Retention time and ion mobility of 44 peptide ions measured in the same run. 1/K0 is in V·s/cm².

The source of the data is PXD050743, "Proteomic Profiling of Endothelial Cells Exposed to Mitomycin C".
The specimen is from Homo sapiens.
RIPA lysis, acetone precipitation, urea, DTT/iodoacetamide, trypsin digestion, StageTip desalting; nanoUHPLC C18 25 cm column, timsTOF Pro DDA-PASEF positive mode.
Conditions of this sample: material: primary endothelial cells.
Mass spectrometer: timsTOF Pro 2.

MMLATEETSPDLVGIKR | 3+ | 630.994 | 34.2 min | 0.902
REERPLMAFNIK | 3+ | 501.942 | 25.5 min | 0.824
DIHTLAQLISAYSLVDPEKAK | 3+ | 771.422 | 60.1 min | 1.060
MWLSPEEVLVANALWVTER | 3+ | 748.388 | 63.4 min | 1.048
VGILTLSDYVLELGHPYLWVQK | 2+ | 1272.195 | 63.0 min | 1.450
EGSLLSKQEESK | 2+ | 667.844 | 8.9 min | 1.014
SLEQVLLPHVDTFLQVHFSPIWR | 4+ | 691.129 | 61.5 min | 0.978
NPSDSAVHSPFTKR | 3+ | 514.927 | 11.3 min | 0.792
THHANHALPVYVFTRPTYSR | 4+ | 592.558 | 22.2 min | 0.900
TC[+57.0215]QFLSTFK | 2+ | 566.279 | 30.2 min | 0.892
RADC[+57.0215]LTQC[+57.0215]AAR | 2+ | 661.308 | 7.9 min | 0.950
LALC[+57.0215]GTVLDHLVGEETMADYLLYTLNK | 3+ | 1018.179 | 62.7 min | 1.238
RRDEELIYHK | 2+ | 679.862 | 8.1 min | 0.983
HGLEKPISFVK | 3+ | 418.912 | 17.5 min | 0.785
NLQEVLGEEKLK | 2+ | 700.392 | 26.3 min | 1.027
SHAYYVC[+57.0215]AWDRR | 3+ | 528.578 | 16.0 min | 0.822
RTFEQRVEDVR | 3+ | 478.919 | 10.9 min | 0.775
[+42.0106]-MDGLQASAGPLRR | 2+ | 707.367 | 29.9 min | 1.018
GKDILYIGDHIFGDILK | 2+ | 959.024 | 56.2 min | 1.201
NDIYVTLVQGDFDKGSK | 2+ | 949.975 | 38.4 min | 1.205
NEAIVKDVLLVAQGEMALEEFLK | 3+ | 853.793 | 63.5 min | 1.111
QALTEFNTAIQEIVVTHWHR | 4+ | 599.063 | 56.2 min | 0.851
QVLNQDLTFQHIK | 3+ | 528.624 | 27.8 min | 0.814
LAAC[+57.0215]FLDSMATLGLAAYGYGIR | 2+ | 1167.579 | 62.4 min | 1.290
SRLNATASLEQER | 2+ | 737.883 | 12.3 min | 0.993
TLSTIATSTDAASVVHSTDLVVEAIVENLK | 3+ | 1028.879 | 63.9 min | 1.272
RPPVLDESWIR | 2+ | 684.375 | 31.7 min | 0.986
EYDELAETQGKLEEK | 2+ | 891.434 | 19.4 min | 1.134
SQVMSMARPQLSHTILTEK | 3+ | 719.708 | 28.6 min | 0.945
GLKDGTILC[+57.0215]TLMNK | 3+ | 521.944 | 39.6 min | 0.754
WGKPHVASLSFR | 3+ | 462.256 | 21.8 min | 0.843
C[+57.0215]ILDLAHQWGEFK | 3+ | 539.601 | 49.2 min | 0.867
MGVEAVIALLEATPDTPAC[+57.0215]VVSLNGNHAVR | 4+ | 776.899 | 61.9 min | 1.055
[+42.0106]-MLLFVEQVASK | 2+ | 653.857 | 64.3 min | 0.982
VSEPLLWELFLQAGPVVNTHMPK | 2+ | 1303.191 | 62.6 min | 1.428
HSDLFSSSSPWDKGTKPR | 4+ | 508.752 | 18.8 min | 0.823
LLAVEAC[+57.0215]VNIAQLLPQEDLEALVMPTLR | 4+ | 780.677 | 63.9 min | 1.037
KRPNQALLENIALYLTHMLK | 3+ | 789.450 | 60.9 min | 1.053
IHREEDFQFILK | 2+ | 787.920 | 30.4 min | 1.096
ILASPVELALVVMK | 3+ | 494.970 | 62.4 min | 0.848
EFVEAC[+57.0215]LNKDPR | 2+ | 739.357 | 17.5 min | 1.073
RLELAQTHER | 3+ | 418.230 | 8.4 min | 0.744
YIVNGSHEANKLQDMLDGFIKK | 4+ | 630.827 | 47.2 min | 0.901
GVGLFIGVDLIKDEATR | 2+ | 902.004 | 55.4 min | 1.212